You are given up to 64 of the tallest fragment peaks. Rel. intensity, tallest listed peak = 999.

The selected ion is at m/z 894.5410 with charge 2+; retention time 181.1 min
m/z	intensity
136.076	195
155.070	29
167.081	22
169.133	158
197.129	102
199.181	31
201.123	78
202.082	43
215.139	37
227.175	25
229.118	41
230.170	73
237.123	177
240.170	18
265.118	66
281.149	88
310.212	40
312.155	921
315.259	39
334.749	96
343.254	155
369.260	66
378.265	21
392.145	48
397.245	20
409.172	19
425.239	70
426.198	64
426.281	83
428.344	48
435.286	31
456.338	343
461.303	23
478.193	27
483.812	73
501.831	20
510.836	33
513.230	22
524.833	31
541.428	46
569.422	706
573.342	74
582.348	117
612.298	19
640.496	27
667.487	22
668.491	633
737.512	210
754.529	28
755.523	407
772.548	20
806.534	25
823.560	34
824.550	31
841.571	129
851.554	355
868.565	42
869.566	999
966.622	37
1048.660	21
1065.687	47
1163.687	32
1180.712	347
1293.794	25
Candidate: [+229.1629]-LLIVSNPVDILTYV (confidence 0.80) / [+229.1629]-LIIVSNPVDILTYV (confidence 0.15)
Identified fragments (top candidate): 281.149: y2 | 343.254: b1 | 456.338: b2 | 569.422: b3 | 668.491: b4 | 755.523: b5 | 869.566: b6 | 966.622: b7 | 1065.687: b8 | 1180.712: b9 | 1293.794: b10 | 737.512: b5-H2O | 851.554: b6-H2O | 1048.660: b8-NH3 | 1163.687: b9-NH3 | 315.259: a1 | 428.344: a2 | 541.428: a3 | 640.496: a4 | 841.571: a6 | 169.133: int(PV-CO) | 197.129: int(PV) | 199.181: int(LI-CO) | 201.123: int(DI-CO) | 202.082: int(SN) | 215.139: int(LT) | 227.175: int(LI) | 229.118: int(DI) | 237.123: int(TY-CO) | 265.118: int(TY) | 312.155: int(PVD) | 425.239: int(PVDI) | 426.198: int(NPVD) | 136.076: immonium Y | 230.170: whole tag

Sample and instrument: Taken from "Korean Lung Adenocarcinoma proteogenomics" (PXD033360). Source species: Homo sapiens. Sample conditions: material: lung tissue; clinical group: never-smoker lung adenocarcinoma without EGFR or ALK alteration; extract: tryptic peptides, high-pH reversed-phase fraction, global proteome; fraction: 3. Protease: trypsin. Spectra were acquired by HCD fragmentation; the instrument was Q Exactive.